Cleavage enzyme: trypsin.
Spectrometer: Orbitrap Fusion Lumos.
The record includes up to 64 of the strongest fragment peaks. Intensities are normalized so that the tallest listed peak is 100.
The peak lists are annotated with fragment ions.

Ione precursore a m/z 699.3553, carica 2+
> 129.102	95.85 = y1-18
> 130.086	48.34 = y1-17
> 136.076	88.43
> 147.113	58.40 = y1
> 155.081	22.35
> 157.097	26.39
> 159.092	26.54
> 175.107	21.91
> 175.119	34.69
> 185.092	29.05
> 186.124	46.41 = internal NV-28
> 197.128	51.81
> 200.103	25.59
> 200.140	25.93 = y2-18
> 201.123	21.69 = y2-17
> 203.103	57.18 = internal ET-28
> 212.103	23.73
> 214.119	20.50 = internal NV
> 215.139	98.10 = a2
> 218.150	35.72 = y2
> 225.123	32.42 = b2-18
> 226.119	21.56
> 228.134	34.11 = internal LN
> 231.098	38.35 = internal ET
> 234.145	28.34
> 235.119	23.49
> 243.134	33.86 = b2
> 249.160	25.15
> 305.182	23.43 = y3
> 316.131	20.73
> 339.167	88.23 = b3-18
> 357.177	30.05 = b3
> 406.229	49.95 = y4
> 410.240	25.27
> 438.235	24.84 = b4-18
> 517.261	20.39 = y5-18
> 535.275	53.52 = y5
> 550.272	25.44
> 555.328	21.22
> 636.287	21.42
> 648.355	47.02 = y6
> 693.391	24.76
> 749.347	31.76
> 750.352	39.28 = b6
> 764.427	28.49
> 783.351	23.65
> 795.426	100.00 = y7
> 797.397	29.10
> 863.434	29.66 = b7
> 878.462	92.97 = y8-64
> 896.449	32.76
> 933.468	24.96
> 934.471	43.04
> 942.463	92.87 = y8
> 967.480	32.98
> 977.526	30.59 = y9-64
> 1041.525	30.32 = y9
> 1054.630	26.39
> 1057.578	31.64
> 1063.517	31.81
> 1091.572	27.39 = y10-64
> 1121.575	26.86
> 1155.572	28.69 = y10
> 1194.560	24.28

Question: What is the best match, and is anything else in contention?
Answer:
  ELNVM[Oxidation]FIETSAK [confident, 99%]

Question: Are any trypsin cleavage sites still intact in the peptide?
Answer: Missed sites: 0.

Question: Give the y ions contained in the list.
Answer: y1, y2, y3, y4, y5, y6, y7, y8, y9 and y10.